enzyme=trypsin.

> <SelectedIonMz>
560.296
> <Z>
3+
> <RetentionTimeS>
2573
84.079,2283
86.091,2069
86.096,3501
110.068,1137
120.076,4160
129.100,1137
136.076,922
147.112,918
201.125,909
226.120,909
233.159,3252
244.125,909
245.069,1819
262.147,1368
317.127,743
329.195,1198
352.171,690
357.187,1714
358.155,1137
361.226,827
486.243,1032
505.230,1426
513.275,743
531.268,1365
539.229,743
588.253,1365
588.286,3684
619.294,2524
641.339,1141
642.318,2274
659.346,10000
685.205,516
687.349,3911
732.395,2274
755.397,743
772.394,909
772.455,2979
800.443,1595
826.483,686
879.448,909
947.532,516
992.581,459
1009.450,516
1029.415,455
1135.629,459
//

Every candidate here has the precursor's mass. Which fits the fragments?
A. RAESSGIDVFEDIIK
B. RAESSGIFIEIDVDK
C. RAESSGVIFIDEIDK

C (RAESSGVIFIDEIDK). A count of matched b and y ions gives 4 for A, 5 for B and 11 for C.

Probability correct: 0.99
Peak assignments:
* 147.112 = y1
* 262.147 = y2
* 619.294 = y5
* 732.395 = y6
* 879.448 = y7
* 992.581 = y8
* 357.187 = b3
* 531.268 = b5
* 588.286 = b6
* 687.349 = b7
* 800.443 = b8
* 947.532 = b9
* 244.125 = y2-H2O
* 486.243 = y4-H2O
* 329.195 = a3
* 772.455 = a8
* 86.096 = imm L/I